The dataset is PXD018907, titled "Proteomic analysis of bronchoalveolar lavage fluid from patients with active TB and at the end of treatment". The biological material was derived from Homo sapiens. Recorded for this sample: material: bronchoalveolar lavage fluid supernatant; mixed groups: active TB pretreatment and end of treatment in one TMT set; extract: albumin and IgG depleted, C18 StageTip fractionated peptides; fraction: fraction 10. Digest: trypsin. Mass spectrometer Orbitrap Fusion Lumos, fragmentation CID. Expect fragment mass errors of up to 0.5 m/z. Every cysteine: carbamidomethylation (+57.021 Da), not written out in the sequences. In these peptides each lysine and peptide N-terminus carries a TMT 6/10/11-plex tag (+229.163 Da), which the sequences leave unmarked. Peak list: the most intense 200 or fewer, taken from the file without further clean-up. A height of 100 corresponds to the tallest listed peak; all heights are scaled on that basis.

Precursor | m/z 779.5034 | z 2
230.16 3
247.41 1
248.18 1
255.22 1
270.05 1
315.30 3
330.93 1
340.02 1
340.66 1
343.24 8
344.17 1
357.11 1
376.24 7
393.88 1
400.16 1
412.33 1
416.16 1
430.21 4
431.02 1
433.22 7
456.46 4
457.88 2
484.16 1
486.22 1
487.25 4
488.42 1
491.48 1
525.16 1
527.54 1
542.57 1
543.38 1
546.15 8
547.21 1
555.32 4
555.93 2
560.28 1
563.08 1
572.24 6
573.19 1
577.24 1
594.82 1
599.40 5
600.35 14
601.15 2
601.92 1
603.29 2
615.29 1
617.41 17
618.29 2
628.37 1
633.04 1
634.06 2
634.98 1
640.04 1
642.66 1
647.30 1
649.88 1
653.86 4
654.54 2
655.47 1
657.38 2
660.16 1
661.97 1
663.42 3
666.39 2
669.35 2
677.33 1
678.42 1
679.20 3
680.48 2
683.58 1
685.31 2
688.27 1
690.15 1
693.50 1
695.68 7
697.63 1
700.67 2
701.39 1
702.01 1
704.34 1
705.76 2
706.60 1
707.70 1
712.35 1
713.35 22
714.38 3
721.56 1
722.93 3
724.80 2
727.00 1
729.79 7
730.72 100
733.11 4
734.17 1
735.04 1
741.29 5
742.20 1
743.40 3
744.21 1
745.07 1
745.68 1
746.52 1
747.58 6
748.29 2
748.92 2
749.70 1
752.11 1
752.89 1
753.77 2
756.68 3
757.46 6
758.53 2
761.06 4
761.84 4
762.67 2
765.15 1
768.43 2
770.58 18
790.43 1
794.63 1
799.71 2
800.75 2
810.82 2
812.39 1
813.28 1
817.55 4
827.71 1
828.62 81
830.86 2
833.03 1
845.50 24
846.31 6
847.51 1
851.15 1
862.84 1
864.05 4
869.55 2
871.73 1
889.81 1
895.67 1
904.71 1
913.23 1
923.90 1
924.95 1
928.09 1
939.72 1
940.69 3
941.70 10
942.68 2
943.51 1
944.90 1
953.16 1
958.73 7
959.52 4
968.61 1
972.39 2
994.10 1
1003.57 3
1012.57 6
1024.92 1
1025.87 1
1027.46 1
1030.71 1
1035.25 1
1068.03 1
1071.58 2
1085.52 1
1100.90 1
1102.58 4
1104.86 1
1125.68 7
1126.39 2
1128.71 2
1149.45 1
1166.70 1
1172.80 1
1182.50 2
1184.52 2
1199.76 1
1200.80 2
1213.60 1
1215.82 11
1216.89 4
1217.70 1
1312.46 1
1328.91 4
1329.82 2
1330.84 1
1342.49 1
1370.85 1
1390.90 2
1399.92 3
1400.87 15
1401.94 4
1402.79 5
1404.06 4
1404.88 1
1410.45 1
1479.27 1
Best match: LSGLLDLALGK
Chance of being right: 0.99
PTMs: only the fixed ones; Theoretical neutral mass: 1556.9907 Da; Intensity explained: 57%; Backbone bonds with an ion: 10 of 10; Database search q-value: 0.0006; Source protein: Alpha-amylase 1A (AMY1A, P0DUB6); Position in protein: 177-187; Organism: Homo sapiens; Order not shown by the fragments: none
Identified fragments: 376.24 [y(1) +K], 433.22 [y(2) +G], 546.15 [y(3) +L], 617.41 [y(4) +A], 730.72 [y(5) +L], 845.50 [y(6) +D], 958.73 [y(7) +L], 1128.71 [y(9) +GL], 1215.82 [y(10) +S], 343.24 [b(1) +L], 430.21 [b(2) +S], 487.25 [b(3) +G], 600.35 [b(4) +L], 713.35 [b(5) +L], 828.62 [b(6) +D], 941.70 [b(7) +L], 1012.57 [b(8) +A], 1125.68 [b(9) +L], 940.69 [y(7)-H2O], 315.30 [a(1)], 572.24 [a(4)], 770.58 [parent-H2O²⁺], 431.02 [b(2) M+1], 488.42 [b(3) M+1], 547.21 [y(3) M+1], 618.29 [y(4) M+1], 714.38 [b(5) M+1], 846.31 [y(6) M+1], 942.68 [b(7) M+1], 1216.89 [y(10) M+1]